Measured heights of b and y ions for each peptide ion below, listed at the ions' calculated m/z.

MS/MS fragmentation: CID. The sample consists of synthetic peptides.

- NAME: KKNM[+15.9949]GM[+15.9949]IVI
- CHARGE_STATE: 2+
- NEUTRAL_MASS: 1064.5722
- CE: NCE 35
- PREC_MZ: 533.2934
m/e	Intensity	ion
467.746	999	b8²⁺
418.212	141	b7²⁺
469.246	83	y8²⁺
835.416	55	b7
722.332	44	b6
288.152	37	b5²⁺
518.276	32	b4
231.170	31	y2
937.485	22	y8
361.670	18	b6²⁺
934.485	17	b8
257.197	15	b2
809.390	15	y7
371.240	11	b3
491.290	7	y4
575.297	7	b5
695.347	6	y6
344.254	3	y3
548.311	2	y5

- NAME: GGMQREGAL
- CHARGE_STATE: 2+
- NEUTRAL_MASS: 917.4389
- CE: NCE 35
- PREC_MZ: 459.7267
m/e	Intensity	ion
787.352	999	b8
394.179	953	b8²⁺
402.705	533	y7²⁺
545.304	427	y5
673.363	396	y6
530.250	333	b5
659.293	297	b6
716.314	235	b7
389.203	195	y4
260.160	125	y3
203.139	112	y2
431.216	102	y8²⁺
132.102	96	y1
374.149	95	b4
246.091	93	b3
330.150	51	b6²⁺
337.185	34	y6²⁺
804.403	22	y7
358.661	8	b7²⁺
265.629	4	b5²⁺
273.156	2	y5²⁺

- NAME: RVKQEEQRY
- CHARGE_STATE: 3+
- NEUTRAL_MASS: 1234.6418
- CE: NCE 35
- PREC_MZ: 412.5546
m/e	Intensity	ion
466.241	999	y3
384.272	821	b3
595.283	561	y4
256.177	553	b2
724.326	448	y5
385.711	349	b6²⁺
338.182	232	y2
321.190	226	b5²⁺
512.330	199	b4
182.081	82	y1
490.743	71	y7²⁺
362.667	66	y5²⁺
852.385	52	y6
540.278	42	y8²⁺
426.696	37	y6²⁺
641.373	31	b5
192.640	16	b3²⁺
980.480	8	y7
770.416	8	b6

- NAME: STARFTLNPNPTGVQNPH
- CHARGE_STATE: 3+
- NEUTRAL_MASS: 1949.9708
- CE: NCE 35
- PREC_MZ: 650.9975
m/e	Intensity	ion
891.468	999	b8
849.421	971	y8
530.762	932	y10²⁺
425.214	607	y8²⁺
551.786	542	b10²⁺
1102.564	297	b10
495.231	187	y4
587.784	170	y11²⁺
416.225	158	b4
777.425	146	b7
728.881	104	b14²⁺
792.910	96	b15²⁺
594.299	77	y5
752.369	77	y7
446.238	59	b8²⁺
1060.517	53	y10
367.172	48	y3
253.130	43	y2
679.347	36	b13²⁺
600.312	29	b11²⁺
963.464	26	y9
664.341	24	b6
326.164	22	y6²⁺
881.953	19	y16²⁺
898.458	19	b17²⁺
563.294	12	b5
846.434	8	y15²⁺
651.321	5	y6
768.384	4	y14²⁺
482.236	3	y9²⁺
988.521	3	b9
376.688	3	y7²⁺
694.849	3	y13²⁺
389.216	2	b7²⁺
282.150	2	b5²⁺
644.326	1	y12²⁺
332.674	1	b6²⁺
1456.754	1	b14
1174.560	1	y11
184.090	1	y3²⁺

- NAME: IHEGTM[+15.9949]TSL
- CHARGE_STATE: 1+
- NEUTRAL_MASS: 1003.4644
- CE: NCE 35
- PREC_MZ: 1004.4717
m/e	Intensity	ion
754.329	999	y7
873.377	950	b8
786.345	818	b7
685.297	817	b6
891.388	704	y8
538.262	396	b5
380.193	360	b3
625.286	142	y6
568.265	120	y5
437.214	88	b4
467.217	58	y4

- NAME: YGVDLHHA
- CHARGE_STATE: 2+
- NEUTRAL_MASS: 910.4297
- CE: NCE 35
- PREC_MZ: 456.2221
m/e	Intensity	ion
592.284	999	y5
221.092	434	b2
411.698	393	b7²⁺
691.352	372	y6
374.690	367	y7²⁺
748.374	361	y7
346.180	349	y6²⁺
477.257	283	y4
435.187	224	b4
364.173	217	y3
227.114	163	y2
320.160	128	b3
685.330	96	b6
548.271	46	b5
296.646	26	y5²⁺
822.389	14	b7
239.132	9	y4²⁺
343.169	2	b6²⁺

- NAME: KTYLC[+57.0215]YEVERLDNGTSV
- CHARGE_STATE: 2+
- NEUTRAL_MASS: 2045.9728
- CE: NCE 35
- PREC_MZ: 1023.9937
m/e	Intensity	ion
921.938	999	b15²⁺
965.454	864	b16²⁺
1570.757	827	b12
990.485	676	y9
861.442	669	y8
1089.553	652	y10
785.882	646	b12²⁺
1381.659	637	y12
1541.690	606	y13
842.904	543	b13²⁺
959.946	506	y16²⁺
1218.596	503	y11
958.434	426	b7
1342.646	369	b10
1186.545	335	b9
871.414	327	b14²⁺
1455.730	319	b11
1654.774	318	y14
1057.502	264	b8
829.391	236	b6
1817.837	206	y15
1918.885	186	y16
506.297	151	b4
592.257	142	y6
666.328	119	b5
728.369	92	b11²⁺
771.349	91	y13²⁺
705.341	87	y7
477.230	85	y5
593.776	77	b9²⁺
909.422	46	y15²⁺
671.827	45	b10²⁺
691.333	31	y12²⁺
1684.800	16	b13
363.187	13	y4
529.255	12	b8²⁺
306.166	11	y3
431.225	10	y8²⁺
393.213	10	b3
495.746	9	y9²⁺
1929.901	8	b16
545.280	6	y10²⁺
1741.821	5	b14

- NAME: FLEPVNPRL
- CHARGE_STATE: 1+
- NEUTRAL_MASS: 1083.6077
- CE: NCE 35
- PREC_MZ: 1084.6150
m/e	Intensity	ion
695.420	999	y6
953.520	90	b8
385.256	77	y3
937.547	34	y8
499.299	33	y4
824.462	29	y7
700.366	27	b6
586.324	14	b5
487.255	8	b4
598.367	7	y5
390.202	4	b3